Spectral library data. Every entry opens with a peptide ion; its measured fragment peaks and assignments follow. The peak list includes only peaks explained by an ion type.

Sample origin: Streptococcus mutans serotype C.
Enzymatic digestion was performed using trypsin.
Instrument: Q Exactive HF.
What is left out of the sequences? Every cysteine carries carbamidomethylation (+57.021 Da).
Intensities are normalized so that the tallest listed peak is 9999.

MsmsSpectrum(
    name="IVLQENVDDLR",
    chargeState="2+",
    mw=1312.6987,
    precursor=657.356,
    peaks=[(101.071, 740, "immonium Q"), (175.119, 897, "y1"), (185.164, 9999, "a2"), (213.159, 7753, "b2"), (242.150, 2339, "LQ internal"), (288.201, 7895, "y2"), (403.230, 1114, "y3"), (518.255, 1748, "y4"), (617.319, 667, "y5"), (731.363, 3906, "y6"), (860.409, 7768, "y7"), (971.440, 2729, "y8-NH3"), (988.463, 4660, "y8"), (1101.552, 9027, "y9"), (1200.618, 933, "y10")]
)
Reliability: 99%

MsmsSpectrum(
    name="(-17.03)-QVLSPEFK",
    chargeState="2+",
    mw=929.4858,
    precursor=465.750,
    peaks=[(70.065, 1265, "immonium P"), (72.081, 1970, "immonium V"), (84.045, 553, "a1"), (84.081, 1416, "immonium K-NH3"), (86.097, 9999, "immonium L/I"), (101.071, 294, "immonium Q"), (102.055, 835, "immonium E"), (120.081, 1970, "immonium F"), (129.102, 1488, "y1-H2O"), (130.086, 801, "y1-NH3"), (147.112, 1355, "y1"), (173.128, 1230, "LS-CO internal"), (183.113, 1065, "a2"), (201.123, 818, "LS internal"), (227.102, 662, "PE internal"), (260.642, 222, "y4^2+"), (294.180, 1407, "y2"), (324.190, 254, "b3"), (374.171, 245, "PEF internal"), (411.222, 245, "b4"), (520.274, 2162, "y4"), (607.306, 831, "y5")]
)
Reliability: 98%

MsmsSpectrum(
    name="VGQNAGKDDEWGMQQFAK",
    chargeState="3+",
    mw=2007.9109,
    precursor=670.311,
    peaks=[(147.113, 1946, "y1"), (157.097, 1030, "b2"), (158.093, 371, "GQ-CO internal"), (159.091, 9306, "immonium W"), (161.076, 394, "GM-CO internal"), (186.088, 1970, "GQ internal"), (186.124, 1288, "GK internal"), (189.069, 368, "GM internal"), (218.150, 2348, "y2"), (243.109, 1055, "QN internal"), (257.125, 901, "QQ internal"), (257.156, 535, "a3"), (285.156, 1225, "b3"), (300.130, 853, "GQN internal"), (317.128, 475, "GMQ internal"), (365.218, 3154, "y3"), (382.172, 864, "b4-NH3"), (388.163, 448, "MQQ internal"), (445.186, 360, "GMQQ internal"), (453.207, 390, "b5-NH3"), (470.234, 332, "b5"), (475.268, 323, "y4-H2O"), (476.249, 1465, "y4-NH3"), (489.726, 485, "y8-NH3^2+"), (493.278, 1792, "y4"), (592.253, 832, "b11-NH3^2+"), (604.305, 2193, "y5-NH3"), (621.338, 2324, "y5"), (752.378, 2549, "y6"), (770.346, 857, "y13^2+"), (792.366, 757, "y7-NH3"), (809.397, 9999, "y7"), (854.382, 444, "y15-NH3^2+"), (885.396, 381, "b9"), (955.416, 844, "y17^2+"), (955.924, 1343, "y17^2+ isotope"), (995.474, 3684, "y8"), (1014.447, 2541, "b10"), (1106.497, 424, "y9-H2O"), (1107.472, 362, "y9-NH3"), (1124.510, 1009, "y9"), (1239.533, 1001, "y10"), (1354.558, 1567, "y11"), (1539.668, 416, "y13"), (1540.670, 445, "y13 isotope")]
)
Reliability: 99%

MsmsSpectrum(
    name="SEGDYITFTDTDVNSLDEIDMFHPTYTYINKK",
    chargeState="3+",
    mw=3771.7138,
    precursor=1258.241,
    peaks=[(275.209, 403, "y2"), (302.098, 558, "EGD internal"), (336.120, 1533, "GDY internal"), (371.120, 1892, "b4-H2O"), (389.130, 2751, "b4"), (389.250, 2032, "y3"), (502.333, 560, "y4"), (524.200, 1709, "a5"), (534.185, 2248, "b5-H2O"), (552.190, 2800, "b5"), (647.274, 556, "b6-H2O"), (665.399, 436, "y5"), (748.320, 528, "b7-H2O"), (929.509, 448, "y7"), (1127.608, 9999, "y9"), (1165.068, 536, "y19^2+"), (1214.587, 586, "y20^2+"), (1264.681, 3000, "y10"), (1322.613, 603, "y22^2+"), (1411.729, 1426, "y11"), (1430.680, 1749, "y24^2+"), (1495.687, 442, "y25-NH3^2+"), (1504.218, 1184, "y25^2+"), (1542.767, 2226, "y12"), (1545.732, 448, "y26-H2O^2+"), (1546.201, 690, "y26-NH3^2+"), (1554.709, 2396, "y26^2+"), (1657.792, 1710, "y13"), (1899.898, 1503, "y15"), (2014.922, 746, "y16")]
)
Reliability: 99%